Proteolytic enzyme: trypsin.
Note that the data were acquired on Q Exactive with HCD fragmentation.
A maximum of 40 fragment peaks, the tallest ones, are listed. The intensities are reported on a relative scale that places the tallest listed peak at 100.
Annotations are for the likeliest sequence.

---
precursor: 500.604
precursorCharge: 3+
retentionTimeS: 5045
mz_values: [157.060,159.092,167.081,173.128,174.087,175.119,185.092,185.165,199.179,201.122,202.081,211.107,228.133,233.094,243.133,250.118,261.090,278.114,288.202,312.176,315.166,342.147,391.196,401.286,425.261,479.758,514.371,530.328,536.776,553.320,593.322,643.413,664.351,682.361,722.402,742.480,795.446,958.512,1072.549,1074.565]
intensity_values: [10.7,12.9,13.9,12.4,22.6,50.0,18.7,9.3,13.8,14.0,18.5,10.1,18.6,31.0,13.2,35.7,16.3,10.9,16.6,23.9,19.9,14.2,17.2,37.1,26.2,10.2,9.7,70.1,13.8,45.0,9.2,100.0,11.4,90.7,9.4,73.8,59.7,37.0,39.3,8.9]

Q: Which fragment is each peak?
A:
- 175.119: y1 +R
- 312.176: y2 +H
- 425.261: y3 +I
- 553.320: y4 +Q
- 682.361: y5 +E
- 795.446: y6 +L
- 958.512: y7 +Y
- 479.758: y7++
- 1072.549: y8 +N
- 536.776: y8++
- 593.322: y9++ +I
- 202.081: b2 +NS
- 315.166: b3 +L
- 664.351: y5-H2O
- 174.087: a2
- 173.128: SL-CO internal
- 201.122: SL internal
- 228.133: IN internal
- 243.133: LE internal
- 250.118: NY-CO internal
- 278.114: NY internal
- 391.196: INY internal

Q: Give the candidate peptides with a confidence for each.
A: NSLINYLEQIHR
Estimated probability: 99%

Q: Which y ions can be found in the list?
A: y1, y2, y3, y4, y5, y6, y7, y8 and y9.